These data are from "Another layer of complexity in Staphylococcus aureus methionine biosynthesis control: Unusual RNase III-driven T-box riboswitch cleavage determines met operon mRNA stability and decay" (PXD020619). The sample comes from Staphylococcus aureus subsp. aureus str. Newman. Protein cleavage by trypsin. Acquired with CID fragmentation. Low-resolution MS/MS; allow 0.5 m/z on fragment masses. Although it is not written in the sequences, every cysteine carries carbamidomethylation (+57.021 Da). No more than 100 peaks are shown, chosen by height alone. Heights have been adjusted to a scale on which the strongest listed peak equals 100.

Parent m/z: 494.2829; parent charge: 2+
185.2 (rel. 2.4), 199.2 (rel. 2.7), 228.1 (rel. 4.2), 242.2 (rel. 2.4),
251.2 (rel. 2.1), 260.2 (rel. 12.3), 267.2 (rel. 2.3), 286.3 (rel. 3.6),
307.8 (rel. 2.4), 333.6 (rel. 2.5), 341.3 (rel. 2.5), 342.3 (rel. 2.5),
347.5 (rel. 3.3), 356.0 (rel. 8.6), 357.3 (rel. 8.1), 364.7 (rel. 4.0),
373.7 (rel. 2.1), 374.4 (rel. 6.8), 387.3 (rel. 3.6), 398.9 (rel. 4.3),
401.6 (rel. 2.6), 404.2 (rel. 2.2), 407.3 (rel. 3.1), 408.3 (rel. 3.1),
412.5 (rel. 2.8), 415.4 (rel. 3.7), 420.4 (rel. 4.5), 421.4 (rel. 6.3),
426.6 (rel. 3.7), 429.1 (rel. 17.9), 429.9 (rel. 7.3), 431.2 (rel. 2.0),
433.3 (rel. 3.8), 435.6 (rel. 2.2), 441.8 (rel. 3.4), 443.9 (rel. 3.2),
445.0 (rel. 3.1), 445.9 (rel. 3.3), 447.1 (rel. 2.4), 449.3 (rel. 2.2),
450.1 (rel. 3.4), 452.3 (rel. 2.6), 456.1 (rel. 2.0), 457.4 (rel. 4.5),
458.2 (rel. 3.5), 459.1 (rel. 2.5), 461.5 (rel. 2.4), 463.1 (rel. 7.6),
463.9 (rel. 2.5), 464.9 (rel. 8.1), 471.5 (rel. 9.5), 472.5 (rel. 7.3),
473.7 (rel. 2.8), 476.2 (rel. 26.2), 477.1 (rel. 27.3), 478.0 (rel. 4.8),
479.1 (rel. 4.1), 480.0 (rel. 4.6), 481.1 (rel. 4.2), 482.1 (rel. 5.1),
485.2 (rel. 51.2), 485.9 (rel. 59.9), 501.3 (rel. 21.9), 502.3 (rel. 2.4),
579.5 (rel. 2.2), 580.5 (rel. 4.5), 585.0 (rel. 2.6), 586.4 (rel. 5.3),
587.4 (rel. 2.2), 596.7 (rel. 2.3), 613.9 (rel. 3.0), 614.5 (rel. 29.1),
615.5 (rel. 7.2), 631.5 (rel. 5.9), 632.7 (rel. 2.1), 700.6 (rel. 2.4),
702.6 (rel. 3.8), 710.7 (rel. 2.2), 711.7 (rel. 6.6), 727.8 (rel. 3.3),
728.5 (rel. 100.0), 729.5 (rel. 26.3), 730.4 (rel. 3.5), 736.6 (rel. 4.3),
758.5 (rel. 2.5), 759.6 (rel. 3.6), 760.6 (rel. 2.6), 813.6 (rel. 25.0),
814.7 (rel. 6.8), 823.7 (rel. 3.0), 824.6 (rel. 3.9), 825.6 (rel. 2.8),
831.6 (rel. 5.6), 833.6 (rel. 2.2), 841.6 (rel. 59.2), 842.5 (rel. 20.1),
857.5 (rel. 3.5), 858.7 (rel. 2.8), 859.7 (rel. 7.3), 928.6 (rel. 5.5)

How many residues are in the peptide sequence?
Length: 8 residues.

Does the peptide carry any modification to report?
No, none.

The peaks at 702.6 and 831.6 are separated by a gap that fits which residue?
Taking the difference yields 129.0, in agreement with glutamate (E), residue mass 129.0.

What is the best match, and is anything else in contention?
1. RETNLNIK (confident, 99%)

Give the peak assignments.
- 260.2: y2
- 286.3: b2
- 357.3: y3-17
- 374.4: y3
- 387.3: b3
- 485.2: p-18(2+)
- 501.3: b4
- 502.3: b4 isotope
- 614.5: b5
- 615.5: b5 isotope
- 702.6: y6
- 728.5: b6
- 729.5: b6 isotope
- 813.6: y7-18 or a7
- 824.6: b7-17
- 831.6: y7
- 841.6: b7
- 842.5: b7 isotope

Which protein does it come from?
Small ribosomal subunit protein uS13 (rpsM, A6QJ68), residues 71 to 78.

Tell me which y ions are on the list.
y2, y3, y6 and y7.

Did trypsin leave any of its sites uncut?
The count is 1, after R1.